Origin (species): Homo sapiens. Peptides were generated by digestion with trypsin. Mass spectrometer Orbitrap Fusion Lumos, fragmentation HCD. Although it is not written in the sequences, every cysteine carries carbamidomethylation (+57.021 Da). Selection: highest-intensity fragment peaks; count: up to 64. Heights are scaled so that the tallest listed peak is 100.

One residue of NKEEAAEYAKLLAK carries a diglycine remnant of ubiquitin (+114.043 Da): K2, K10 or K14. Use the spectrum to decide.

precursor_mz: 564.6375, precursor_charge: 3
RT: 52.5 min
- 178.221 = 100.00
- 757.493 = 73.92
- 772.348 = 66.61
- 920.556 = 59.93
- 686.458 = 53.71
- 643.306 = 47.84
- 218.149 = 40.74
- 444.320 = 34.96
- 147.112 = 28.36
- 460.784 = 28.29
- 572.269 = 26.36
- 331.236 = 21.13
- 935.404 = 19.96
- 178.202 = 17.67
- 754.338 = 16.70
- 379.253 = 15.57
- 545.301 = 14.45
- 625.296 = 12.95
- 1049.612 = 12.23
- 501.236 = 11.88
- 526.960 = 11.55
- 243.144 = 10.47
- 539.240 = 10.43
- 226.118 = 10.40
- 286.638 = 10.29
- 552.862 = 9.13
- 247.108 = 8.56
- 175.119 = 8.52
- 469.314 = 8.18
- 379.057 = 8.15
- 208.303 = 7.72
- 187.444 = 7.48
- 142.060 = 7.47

ion(s): y1 at 147.112, y2 at 218.149 and y4 at 444.320 | fits: K10 | does not fit: K14. The fragment evidence, y6 at 757.493, b7 at 772.348 and y7 at 920.556, agrees with K10 but not with K2. The peptide is NKEEAAEYAK[GG]LLAK; the site is K10.

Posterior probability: 99%
Fragment annotation: 147.112 y1, 218.149 y2, 226.118 b2-17, 243.144 b2, 286.638 b5^2+, 331.236 y3, 379.253 y6^2+, 444.320 y4, 460.784 y7^2+, 469.314 internal K[GG]LL, 501.236 b4, 572.269 b5, 625.296 b6-18, 643.306 b6, 686.458 y5, 754.338 b7-18, 757.493 y6, 772.348 b7, 920.556 y7, 935.404 b8, 1049.612 y8